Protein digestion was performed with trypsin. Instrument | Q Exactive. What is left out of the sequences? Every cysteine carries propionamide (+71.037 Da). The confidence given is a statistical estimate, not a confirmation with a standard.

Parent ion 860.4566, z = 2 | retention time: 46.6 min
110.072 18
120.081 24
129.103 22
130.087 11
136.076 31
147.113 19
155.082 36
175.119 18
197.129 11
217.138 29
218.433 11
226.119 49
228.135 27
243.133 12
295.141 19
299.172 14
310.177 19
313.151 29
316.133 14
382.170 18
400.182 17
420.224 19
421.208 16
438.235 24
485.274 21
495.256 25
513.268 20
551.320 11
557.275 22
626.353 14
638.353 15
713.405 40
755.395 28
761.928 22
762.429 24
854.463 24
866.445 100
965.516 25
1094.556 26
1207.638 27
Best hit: PGASSLLEVPMSIQYK
Chance of being right: 90%
Other candidates: -
Modifications: none
Chemical formula: C77H126N18O24S
Theoretical neutral mass: 1718.8913 Da
Backbone bonds with an ion: 13 of 15
Observed mass: 1718.899 Da
Peak annotations:
866.445: y7
226.119: b3
155.082: b2
136.076: Y immonium
313.151: b4
755.395: b8
1207.638: y10
1094.556: y9
965.516: y8
495.256: b6-18
438.235: y3
854.463: b9
557.275: int(PMSIQ)
129.103: y1-18
485.274: a6
513.268: b6
310.177: y2
147.113: y1
295.141: b4-18
420.224: y3-18
382.170: b5-18
400.182: b5
421.208: y3-17
638.353: y5
626.353: b7
316.133: int(PMS)
243.133: int(LE)
197.129: int(VP)
551.320: y4
130.087: y1-17